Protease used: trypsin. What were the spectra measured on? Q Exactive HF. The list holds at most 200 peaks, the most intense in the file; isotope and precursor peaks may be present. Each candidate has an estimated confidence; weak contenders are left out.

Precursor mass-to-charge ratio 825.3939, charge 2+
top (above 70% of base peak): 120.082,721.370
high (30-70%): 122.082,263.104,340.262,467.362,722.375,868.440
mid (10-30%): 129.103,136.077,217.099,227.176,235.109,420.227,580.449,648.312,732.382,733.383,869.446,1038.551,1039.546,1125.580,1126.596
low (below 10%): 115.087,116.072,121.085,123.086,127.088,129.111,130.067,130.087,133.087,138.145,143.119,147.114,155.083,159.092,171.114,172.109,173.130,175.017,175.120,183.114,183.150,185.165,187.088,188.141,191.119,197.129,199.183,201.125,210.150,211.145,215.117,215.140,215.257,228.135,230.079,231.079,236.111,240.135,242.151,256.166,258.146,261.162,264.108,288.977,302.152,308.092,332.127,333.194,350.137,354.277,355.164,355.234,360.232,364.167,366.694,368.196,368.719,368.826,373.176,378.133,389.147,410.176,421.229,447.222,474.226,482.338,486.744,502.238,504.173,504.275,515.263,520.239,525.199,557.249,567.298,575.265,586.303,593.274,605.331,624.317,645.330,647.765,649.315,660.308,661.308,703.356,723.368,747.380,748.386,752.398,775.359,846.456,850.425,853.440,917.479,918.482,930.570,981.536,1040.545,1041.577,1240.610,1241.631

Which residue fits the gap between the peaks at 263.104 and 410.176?
The gap equals 147.072 and corresponds to phenylalanine (F), which has a residue mass of 147.068.

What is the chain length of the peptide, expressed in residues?
14 amino acid residues.

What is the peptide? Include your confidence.
FDFDSGLFPGFSWK
Probability: 99%

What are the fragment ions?
imm(F) at 120.082, imm(F) 13C at 121.085, int. PG-28 at 127.088, y1-18 at 129.103, y1-17 at 130.087, int. GL-28 at 143.119, y1 at 147.114, int. PG at 155.083, imm(W) at 159.092, int. GL at 171.114, a2 at 235.109, a2 13C at 236.111, int. SGL-18 at 240.135, int. SGL at 258.146, int. LF at 261.162, b2 at 263.104, b2 13C at 264.108, int. FPG at 302.152, int. FDS-18 at 332.127, y2 at 333.194, int. FDS at 350.137, int. DSGL at 373.176, int. DFD at 378.133, b3 at 410.176, y3 at 420.227, y3 13C at 421.229, b4 at 525.199, y4 at 567.298, int. PGFSW at 575.265, y5 at 624.317, y6-18 at 703.356, y6 at 721.370, y6 13C at 722.375, y7-18 at 850.425, y7 at 868.440, y7 13C at 869.446, y8 at 981.536, y9 at 1038.551, y9 13C at 1039.546, y9 13C2 at 1040.545, y10 at 1125.580, y11 at 1240.610

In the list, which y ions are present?
y1, y2, y3, y4, y5, y6, y7, y8, y9, y10 and y11.

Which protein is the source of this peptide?
Putative extracellular matrix glycoprotein laminin subunit alpha and gamma (A0A4D5RHD5, Ixodes scapularis), residues 1027 to 1040; the same sequence is also encoded elsewhere (other genes: 1).